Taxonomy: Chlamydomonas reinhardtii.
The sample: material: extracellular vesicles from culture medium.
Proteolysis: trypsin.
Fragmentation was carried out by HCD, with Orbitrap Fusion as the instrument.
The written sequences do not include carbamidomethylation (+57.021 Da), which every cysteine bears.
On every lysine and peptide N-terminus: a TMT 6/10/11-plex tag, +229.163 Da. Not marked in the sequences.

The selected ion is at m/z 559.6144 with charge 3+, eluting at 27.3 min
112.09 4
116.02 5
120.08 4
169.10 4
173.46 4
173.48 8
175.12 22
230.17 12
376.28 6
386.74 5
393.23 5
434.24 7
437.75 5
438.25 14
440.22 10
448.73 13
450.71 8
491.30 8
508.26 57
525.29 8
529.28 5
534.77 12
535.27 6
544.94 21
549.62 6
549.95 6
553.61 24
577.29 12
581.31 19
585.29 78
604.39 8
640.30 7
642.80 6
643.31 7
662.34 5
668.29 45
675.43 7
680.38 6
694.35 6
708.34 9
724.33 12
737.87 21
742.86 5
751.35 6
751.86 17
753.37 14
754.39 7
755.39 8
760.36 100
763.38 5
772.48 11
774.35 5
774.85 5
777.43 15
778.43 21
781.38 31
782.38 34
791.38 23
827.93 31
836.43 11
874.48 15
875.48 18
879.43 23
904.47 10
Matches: unassigned